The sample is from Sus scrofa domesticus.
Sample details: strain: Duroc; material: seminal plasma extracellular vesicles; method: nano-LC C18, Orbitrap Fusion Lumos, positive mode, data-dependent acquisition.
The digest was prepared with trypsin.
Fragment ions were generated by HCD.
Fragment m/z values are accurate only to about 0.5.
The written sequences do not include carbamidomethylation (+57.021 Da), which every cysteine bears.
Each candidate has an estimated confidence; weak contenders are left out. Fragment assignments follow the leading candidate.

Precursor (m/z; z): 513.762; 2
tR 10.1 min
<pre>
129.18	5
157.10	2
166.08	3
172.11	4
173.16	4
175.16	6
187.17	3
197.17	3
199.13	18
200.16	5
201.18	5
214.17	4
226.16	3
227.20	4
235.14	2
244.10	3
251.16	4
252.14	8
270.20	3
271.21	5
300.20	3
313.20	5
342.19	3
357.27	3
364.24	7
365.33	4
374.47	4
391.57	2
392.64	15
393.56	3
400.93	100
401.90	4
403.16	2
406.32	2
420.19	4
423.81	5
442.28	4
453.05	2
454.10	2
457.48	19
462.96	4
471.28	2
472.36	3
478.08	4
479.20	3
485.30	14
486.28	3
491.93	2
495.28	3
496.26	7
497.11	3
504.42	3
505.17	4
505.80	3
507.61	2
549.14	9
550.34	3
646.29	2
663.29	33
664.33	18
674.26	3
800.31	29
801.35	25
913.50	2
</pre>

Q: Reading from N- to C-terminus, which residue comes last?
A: That is arginine (R).

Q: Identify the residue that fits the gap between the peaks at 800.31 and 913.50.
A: Subtraction gives 113.19, which matches the residue mass of leucine or isoleucine (L/I) (113.08).

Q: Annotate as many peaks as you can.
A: y1-H2O 157.10 | y1 175.16 | a2 199.13 | b2 227.20 | b3 364.24 | y6(2+) 400.93 | y3-NH3 403.16 | y3 420.19 | y7(2+) 457.48 | y4 549.14 | y4+i 550.34 | y5-NH3 646.29 | y5 663.29 | y5+i 664.33 | y6 800.31 | y7 913.50

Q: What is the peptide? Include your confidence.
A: IIHNENMR (confidence 0.99)

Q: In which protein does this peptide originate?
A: Ezrin (A0A480UUL9), residues 551 to 558 (shared; other genes: 1).

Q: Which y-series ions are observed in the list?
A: y1, y3, y4, y5, y6 and y7.